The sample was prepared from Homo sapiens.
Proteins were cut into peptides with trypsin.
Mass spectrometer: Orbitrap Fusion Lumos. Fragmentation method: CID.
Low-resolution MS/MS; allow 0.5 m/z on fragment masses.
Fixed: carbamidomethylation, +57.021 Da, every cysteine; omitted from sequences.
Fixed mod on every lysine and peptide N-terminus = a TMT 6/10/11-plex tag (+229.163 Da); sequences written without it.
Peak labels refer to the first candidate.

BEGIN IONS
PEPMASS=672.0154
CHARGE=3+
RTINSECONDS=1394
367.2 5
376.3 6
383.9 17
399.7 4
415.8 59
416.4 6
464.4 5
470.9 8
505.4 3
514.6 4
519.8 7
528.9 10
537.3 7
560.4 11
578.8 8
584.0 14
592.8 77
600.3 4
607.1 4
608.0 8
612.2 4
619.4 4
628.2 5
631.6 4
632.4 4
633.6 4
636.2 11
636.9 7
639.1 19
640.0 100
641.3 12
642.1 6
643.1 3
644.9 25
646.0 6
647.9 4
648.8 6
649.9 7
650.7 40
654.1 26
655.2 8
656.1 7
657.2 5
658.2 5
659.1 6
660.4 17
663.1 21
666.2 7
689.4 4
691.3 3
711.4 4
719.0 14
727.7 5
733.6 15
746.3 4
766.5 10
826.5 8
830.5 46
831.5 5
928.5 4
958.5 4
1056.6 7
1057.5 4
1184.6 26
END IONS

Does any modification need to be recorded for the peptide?
Yes, the peptide is modified: oxidation on M12.

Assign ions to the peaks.
376.3 (y1 +K), 636.2 (y3 +LM(ox)), 733.6 (y4 +P), 830.5 (y5 +P), 415.8 (y5²⁺), 958.5 (y6 +Q), 689.4 (b4), 826.5 (b5 +H), 464.4 (b6²⁺ +T), 1056.6 (b7 +E), 528.9 (b7²⁺), 1184.6 (b8 +Q), 592.8 (b8²⁺), 641.3 (b9²⁺ +P), 619.4 (y3-NH3), 584.0 (b8-H2O²⁺), 831.5 (y5+i), 1057.5 (b7+i)

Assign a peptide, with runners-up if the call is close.
* EENSHTEQPPLM(ox)K, probability 0.99

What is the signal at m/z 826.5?
mz=826.5; ion=b5; description=the first 5 residues (EENSH), charge 1+